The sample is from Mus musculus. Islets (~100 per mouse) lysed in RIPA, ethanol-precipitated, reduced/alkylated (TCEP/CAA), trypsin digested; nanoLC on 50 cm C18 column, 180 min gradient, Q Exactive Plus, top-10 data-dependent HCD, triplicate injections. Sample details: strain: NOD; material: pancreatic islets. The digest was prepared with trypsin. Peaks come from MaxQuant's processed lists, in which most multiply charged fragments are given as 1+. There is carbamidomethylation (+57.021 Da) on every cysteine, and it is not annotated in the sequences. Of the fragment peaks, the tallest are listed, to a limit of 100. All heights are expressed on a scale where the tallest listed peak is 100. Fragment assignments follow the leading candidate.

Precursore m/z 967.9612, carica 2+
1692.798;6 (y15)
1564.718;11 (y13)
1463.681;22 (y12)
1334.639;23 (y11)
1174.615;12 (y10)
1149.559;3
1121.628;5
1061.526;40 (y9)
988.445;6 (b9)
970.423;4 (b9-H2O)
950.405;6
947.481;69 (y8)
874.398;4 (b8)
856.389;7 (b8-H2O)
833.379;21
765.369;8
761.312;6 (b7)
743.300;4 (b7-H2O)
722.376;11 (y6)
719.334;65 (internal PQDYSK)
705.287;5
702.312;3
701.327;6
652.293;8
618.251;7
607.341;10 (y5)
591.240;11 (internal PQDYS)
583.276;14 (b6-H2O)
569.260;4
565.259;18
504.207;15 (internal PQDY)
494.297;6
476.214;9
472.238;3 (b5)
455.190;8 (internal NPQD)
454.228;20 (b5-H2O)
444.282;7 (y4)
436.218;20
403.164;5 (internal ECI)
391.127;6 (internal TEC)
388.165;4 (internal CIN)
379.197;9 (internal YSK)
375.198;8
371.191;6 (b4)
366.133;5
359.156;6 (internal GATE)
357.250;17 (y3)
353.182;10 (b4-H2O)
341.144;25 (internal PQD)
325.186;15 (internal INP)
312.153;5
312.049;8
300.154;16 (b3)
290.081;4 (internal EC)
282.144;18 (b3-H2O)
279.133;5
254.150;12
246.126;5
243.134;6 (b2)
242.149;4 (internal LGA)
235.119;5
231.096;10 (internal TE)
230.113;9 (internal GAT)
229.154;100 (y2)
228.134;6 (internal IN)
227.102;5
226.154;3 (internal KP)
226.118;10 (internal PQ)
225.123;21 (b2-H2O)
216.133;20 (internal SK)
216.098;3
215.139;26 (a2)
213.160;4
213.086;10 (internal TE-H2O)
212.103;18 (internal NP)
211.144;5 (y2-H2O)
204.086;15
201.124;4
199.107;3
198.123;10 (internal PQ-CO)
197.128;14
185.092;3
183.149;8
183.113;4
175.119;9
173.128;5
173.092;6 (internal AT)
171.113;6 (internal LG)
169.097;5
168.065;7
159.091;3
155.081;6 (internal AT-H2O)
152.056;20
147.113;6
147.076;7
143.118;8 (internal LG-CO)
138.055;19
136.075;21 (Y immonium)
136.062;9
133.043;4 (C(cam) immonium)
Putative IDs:
1. ELGATECINPQDYSKPI | 99%
Mods: only the fixed ones
Elemental formula: C83H131N21O30S
Monoisotopic mass: 1933.9091 Da
Error: -0.7 ppm
Matched intensity: 71%
From protein: Alcohol dehydrogenase 1 (Adh1, P00329)
Precursor neutral mass: 1933.908 Da
Peptide ends: one end was not made by the enzyme
Stretches of unproven order: E1-L2, P10-Q11, P16-I17